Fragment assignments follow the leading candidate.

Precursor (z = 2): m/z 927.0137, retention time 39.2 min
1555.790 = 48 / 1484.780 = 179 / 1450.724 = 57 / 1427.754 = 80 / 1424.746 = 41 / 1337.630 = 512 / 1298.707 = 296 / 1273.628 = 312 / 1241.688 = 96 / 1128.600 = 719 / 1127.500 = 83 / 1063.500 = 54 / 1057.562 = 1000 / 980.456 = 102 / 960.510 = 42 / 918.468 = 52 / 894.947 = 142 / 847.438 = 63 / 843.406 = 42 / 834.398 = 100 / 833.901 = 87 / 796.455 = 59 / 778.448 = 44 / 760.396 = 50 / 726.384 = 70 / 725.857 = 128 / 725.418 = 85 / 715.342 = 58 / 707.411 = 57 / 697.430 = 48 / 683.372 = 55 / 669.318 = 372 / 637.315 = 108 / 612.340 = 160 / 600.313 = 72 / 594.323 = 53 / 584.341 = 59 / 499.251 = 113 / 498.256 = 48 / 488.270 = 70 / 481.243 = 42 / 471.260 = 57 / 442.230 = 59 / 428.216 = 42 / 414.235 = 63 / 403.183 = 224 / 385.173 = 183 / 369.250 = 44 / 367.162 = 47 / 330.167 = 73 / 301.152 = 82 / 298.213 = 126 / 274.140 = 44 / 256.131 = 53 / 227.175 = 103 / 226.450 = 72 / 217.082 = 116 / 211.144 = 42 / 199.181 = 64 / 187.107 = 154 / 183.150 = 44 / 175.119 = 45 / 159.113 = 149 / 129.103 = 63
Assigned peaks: y1 (175.119) | PL-CO internal (183.150) | a2 (199.181) | PL internal (211.144) | SE internal (217.082) | b2 (227.175) | b3 (298.213) | b4 (369.250) | a7 (584.341) | b7-H2O (594.323) | b7 (612.340) | a8 (697.430) | b8-H2O (707.411) | b8 (725.418) | y7 (760.396) | b9-H2O (778.448) | b9 (796.455) | y8 (847.438) | y9 (960.510) | y10 (1057.562) | y11 (1128.600) | y12 (1241.688) | y13 (1298.707) | y14 (1427.754) | y15 (1484.780) | y16 (1555.790)
Candidate peptides:
1) LLAAGEGIAPLSSEQAAVR [99%]
Intensity explained: 48%
Backbone bonds with an ion: 12 of 18
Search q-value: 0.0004
Measured neutral mass: 1852.013 Da
Residues whose order the peaks leave open: S13-V18

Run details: Sample conditions: organism: Mycobacterium smegmatis; material: cell lysate immunoprecipitate; treatment: anti-FLAG pull-down; time: 12 h growth. The protein sample was treated with trypsin for digestion. The peptide ions were fragmented by HCD; the mass spectrometer was orbitrap.